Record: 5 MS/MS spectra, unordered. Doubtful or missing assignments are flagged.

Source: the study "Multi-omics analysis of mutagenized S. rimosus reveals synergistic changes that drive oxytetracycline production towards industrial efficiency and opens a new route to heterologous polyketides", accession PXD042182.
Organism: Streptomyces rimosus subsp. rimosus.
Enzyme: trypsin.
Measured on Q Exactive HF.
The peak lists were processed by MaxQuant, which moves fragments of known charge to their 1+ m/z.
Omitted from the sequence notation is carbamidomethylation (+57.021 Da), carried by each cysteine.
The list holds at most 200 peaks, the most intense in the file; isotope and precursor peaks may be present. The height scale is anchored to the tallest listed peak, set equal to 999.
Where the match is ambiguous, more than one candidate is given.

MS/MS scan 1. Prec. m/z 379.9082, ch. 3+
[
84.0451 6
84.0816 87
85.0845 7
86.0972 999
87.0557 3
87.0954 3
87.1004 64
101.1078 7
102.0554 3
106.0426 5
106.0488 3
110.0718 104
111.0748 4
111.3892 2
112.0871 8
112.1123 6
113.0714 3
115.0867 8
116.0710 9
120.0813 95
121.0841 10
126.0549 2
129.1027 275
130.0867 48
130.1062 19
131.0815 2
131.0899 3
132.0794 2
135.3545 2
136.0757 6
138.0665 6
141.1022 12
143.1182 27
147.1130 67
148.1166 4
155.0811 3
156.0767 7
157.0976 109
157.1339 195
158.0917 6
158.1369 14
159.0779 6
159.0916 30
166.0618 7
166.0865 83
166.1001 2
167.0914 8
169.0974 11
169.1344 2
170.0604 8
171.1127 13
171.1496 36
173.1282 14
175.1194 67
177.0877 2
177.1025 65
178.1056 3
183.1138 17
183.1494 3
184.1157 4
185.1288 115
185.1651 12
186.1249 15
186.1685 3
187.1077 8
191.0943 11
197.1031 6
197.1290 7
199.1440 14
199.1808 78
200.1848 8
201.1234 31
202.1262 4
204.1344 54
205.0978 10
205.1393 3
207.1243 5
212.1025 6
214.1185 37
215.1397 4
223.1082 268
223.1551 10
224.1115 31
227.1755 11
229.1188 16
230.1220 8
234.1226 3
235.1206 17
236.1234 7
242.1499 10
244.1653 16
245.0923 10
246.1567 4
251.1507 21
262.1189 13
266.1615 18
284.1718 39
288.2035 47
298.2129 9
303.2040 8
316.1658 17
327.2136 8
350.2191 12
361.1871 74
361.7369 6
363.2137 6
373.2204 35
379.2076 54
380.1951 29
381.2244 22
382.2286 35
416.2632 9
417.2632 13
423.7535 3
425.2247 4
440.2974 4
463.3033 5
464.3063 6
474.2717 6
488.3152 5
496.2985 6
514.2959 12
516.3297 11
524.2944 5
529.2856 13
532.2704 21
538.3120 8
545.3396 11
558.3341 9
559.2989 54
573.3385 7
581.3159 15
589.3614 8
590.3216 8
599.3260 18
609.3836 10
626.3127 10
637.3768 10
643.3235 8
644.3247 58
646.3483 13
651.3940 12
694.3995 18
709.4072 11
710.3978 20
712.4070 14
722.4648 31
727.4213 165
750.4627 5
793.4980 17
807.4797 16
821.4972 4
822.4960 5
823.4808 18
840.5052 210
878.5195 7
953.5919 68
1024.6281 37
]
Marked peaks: 84.0816 = imm(K-NH3), 85.0845 = imm(K-NH3) iso1, 86.0972 = imm(L/I), 87.0557 = imm(N), 87.1004 = imm(L/I) iso1, 101.1078 = imm(K), 112.0871 = imm(R-NH3), 129.1027 = y1-H2O, 130.0867 = y1-NH3, 130.1062 = y1-H2O iso1, 131.0899 = y1-NH3 iso1, 143.1182 = internal IG-CO, 147.1130 = y1, 148.1166 = y1 iso1, 157.0976 = internal VG, 157.1339 = a2, 158.1369 = a2 iso1, 171.1127 = internal IG, 185.1288 = b2, 186.1249 = y2-H2O, 187.1077 = y2-NH3, 199.1808 = internal LI-CO, 200.1848 = internal LI-CO iso1, 204.1344 = y2, 205.1393 = y2 iso1, 212.1025 = internal PN, 214.1185 = internal NV, 227.1755 = internal LI, 298.2129 = b3, 303.2040 = y3, 327.2136 = internal IGR, 425.2247 = internal GRPN, 440.2974 = internal LIGR, 514.2959 = y5, 710.3978 = y7-NH3, 727.4213 = y7, 823.4808 = y8-NH3, 840.5052 = y8, 953.5919 = y9, 1024.6281 = y10
Proposed sequence: IALIGRPNVGK
Estimated probability: 98%
Other candidates: -

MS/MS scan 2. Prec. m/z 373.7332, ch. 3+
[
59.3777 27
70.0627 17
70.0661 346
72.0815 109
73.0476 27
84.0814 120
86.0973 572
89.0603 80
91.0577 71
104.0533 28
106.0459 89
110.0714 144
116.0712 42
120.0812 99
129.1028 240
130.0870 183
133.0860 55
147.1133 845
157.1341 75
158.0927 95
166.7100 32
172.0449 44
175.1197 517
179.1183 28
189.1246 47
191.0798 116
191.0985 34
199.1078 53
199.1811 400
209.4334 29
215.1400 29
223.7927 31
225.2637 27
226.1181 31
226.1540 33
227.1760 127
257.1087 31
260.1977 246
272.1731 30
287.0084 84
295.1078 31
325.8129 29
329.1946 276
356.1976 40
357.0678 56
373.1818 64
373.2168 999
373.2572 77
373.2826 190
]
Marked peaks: -
Proposed sequence: no confident match

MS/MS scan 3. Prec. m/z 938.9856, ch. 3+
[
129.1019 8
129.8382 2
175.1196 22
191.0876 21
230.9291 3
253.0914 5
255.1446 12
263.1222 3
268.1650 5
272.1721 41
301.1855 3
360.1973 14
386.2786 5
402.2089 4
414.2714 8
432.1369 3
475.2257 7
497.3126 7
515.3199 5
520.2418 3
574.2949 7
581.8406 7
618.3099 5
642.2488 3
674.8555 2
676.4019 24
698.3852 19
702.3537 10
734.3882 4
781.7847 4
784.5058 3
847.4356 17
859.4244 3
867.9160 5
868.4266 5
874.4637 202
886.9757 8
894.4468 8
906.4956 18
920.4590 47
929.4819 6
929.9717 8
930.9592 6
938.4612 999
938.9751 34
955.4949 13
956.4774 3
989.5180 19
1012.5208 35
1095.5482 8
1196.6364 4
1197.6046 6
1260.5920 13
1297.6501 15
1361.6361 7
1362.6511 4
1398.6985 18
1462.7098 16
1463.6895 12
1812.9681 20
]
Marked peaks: -
Proposed sequence: unknown

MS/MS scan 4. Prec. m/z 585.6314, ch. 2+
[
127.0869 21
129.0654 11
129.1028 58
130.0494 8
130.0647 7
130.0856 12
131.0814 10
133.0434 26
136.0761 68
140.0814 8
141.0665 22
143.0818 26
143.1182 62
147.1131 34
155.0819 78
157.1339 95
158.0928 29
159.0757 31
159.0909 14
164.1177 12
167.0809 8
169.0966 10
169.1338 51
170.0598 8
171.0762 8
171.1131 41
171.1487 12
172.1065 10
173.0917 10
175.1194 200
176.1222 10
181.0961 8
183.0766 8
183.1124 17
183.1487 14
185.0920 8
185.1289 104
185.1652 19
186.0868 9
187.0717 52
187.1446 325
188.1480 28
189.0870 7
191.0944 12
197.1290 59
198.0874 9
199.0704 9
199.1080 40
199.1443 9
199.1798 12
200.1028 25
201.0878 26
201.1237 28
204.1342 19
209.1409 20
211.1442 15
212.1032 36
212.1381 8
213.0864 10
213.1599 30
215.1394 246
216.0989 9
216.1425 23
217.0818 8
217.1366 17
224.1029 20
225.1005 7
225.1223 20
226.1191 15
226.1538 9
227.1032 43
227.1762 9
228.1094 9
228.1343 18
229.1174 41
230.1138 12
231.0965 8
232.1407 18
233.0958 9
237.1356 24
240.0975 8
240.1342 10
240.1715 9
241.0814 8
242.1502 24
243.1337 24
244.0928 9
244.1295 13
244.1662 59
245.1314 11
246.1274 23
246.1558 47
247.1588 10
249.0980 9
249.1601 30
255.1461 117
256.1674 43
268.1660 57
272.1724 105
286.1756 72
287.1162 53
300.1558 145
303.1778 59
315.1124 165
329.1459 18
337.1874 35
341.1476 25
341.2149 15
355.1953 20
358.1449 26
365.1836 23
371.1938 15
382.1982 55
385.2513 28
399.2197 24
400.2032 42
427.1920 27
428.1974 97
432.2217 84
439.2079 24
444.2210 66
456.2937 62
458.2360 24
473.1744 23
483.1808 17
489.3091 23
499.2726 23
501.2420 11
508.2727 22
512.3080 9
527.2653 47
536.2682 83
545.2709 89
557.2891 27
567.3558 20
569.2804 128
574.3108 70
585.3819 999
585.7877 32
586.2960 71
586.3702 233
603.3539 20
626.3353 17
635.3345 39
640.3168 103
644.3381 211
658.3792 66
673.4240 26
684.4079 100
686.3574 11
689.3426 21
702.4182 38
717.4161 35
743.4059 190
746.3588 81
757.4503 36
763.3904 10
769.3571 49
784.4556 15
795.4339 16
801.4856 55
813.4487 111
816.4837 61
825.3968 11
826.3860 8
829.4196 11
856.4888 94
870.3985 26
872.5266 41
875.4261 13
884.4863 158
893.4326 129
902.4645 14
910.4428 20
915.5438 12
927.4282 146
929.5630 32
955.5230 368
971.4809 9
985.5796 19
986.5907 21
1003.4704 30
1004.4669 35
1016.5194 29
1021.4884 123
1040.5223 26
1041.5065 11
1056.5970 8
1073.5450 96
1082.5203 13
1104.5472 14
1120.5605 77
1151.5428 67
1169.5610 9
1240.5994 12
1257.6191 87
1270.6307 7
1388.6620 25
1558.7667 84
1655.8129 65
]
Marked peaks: -
Proposed sequence: no reliable match

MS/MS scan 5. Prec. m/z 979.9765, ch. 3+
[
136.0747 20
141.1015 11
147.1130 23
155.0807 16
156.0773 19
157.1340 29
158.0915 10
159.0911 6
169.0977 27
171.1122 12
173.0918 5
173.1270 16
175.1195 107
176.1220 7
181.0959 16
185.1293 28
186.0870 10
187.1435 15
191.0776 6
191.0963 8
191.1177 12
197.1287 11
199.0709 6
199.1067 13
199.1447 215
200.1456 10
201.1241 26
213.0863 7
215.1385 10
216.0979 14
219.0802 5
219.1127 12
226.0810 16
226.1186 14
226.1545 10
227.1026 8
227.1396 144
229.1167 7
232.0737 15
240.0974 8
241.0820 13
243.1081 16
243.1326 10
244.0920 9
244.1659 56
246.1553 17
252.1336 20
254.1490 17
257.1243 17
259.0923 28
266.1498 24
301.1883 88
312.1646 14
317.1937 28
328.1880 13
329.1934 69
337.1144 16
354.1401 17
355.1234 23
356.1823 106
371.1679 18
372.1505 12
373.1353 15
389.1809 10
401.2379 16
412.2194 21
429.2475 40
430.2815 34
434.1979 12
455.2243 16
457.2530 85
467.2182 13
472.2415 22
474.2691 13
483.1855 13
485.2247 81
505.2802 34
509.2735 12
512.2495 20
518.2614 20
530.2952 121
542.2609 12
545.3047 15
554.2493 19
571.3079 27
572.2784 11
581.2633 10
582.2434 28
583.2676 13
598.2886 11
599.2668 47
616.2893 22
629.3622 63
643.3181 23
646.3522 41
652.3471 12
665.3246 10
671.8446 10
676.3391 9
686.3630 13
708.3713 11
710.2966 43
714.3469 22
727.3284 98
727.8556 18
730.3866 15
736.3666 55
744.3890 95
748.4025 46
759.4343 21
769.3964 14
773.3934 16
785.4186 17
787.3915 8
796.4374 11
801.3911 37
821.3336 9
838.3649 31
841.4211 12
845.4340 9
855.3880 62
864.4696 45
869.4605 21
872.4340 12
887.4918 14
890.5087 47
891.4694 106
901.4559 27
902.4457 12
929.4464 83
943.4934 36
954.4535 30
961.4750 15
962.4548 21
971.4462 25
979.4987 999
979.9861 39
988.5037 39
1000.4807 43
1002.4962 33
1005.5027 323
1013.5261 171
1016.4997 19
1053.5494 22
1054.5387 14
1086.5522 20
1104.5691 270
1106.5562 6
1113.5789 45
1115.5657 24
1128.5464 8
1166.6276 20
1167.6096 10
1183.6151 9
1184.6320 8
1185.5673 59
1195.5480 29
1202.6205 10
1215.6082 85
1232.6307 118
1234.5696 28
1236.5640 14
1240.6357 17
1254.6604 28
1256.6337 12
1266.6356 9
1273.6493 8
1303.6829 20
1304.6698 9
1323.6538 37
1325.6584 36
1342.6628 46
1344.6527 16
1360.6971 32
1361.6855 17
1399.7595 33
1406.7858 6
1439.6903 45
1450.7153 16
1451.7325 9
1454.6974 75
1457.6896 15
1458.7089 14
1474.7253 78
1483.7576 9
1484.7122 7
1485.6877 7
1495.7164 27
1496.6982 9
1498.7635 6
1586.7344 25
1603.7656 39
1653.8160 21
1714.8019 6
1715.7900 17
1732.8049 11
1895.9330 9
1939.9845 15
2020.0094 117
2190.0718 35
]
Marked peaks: -
Proposed sequence: no reliable match